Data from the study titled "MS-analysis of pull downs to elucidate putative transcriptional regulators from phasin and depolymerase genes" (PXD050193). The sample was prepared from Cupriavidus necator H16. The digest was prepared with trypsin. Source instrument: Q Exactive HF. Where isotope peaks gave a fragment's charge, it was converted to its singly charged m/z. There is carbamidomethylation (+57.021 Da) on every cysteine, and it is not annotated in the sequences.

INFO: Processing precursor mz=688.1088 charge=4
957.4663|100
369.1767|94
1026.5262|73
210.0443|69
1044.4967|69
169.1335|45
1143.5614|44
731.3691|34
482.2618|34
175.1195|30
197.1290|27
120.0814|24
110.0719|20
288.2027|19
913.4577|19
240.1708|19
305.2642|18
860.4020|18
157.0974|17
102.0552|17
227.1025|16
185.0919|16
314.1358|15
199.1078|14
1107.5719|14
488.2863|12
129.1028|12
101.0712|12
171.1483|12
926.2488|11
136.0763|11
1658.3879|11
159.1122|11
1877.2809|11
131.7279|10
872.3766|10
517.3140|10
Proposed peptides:
1. FREHTIELPVGDLVVSPENEAELR | 0.90
Modified residues: none
Calculated monoisotopic mass: 2748.4083 Da
Backbone bonds with an ion: 10 of 23
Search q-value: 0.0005
Protein's organism: Cupriavidus necator
What each peak is: y1 = 175.1195 | y2 = 288.2027 | y4 = 488.2863 | y6 = 731.3691 | y7 = 860.4020 | y8 = 957.4663 | y9 = 1044.4967 | y10 = 1143.5614 | b7 = 913.4577 | b8 = 1026.5262 | VG-CO internal = 129.1028 | VG internal = 157.0974 | PV-CO internal = 169.1335 | SP internal = 185.0919 | PV internal = 197.1290 | PE-CO internal = 199.1078 | PE internal = 227.1025 | SPE internal = 314.1358 | PVGD internal = 369.1767 | PVGDL internal = 482.2618 | E immonium = 102.0552 | H immonium = 110.0719 | F immonium = 120.0814